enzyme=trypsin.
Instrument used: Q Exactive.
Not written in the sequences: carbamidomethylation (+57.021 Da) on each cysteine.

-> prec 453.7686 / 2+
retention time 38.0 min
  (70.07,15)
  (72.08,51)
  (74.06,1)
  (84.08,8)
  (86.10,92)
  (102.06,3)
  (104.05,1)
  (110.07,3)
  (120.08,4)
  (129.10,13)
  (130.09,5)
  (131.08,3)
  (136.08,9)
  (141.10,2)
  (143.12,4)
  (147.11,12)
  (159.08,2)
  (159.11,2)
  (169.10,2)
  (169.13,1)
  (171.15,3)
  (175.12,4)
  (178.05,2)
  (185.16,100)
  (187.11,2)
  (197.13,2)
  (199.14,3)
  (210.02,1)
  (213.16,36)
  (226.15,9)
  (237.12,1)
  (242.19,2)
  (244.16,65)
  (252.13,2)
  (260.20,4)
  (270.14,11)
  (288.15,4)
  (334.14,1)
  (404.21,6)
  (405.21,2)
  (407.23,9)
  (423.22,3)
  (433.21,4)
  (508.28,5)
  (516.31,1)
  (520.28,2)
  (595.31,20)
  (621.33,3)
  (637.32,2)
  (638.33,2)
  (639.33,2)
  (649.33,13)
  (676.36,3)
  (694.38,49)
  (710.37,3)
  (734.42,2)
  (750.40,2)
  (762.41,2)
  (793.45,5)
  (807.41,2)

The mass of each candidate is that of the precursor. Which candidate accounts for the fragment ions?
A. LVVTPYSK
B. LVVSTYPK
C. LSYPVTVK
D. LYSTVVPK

The peptide is LVVSTYPK (B). Count of matched b and y ions: 5 for A, 8 for B, 2 for C and 3 for D.

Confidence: very strong, 99%
Assignments: 70.07 (Imm-P); 72.08 (Imm-V); 74.06 (Imm-T); 84.08 (Imm-K-NH3); 86.10 (Imm-L/I); 129.10 (y1-H2O); 130.09 (y1-NH3); 136.08 (Imm-Y); 147.11 (y1); 159.11 (int(VS-CO)); 169.10 (int(VS-H2O)); 171.15 (int(VV-CO)); 185.16 (a2); 187.11 (int(VS)); 199.14 (int(VV)); 213.16 (b2); 226.15 (y2-H2O); 244.16 (y2); 270.14 (int(VST-H2O)); 288.15 (int(VST)); 407.23 (y3); 508.28 (y4); 595.31 (y5); 676.36 (y6-H2O); 694.38 (y6); 793.45 (y7)